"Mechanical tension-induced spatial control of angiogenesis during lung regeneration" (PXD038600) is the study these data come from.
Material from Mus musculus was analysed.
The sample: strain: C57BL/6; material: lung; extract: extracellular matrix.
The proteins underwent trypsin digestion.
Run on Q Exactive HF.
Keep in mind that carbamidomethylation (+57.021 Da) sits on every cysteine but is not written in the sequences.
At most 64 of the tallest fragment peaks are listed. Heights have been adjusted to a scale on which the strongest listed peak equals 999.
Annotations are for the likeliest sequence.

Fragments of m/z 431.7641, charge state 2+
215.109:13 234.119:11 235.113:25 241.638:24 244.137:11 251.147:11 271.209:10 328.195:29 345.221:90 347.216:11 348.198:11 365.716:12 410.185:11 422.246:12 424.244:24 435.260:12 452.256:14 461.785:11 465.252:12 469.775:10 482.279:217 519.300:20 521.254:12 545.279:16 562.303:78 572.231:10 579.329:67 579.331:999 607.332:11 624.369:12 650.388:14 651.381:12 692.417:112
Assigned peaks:
mz,ion
328.195,y3-NH3
345.221,y3
465.252,y4-NH3
482.279,y4
562.303,y5-NH3
579.331,y5
692.417,y6
Best candidate: GLIPHLGR
Chance of being right: 0.95
Molecular formula: C39H67N13O9
Calculated mass: 861.5185 Da
Explained intensity: 79%
Bonds covered: 4 of 7
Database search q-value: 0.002
From protein: Laminin subunit alpha-3 (Lama3, Q61789)
Taxon: Mus musculus
Precursor neutral mass: 861.514 Da
Order not shown by the fragments: G1-L2, L6-R8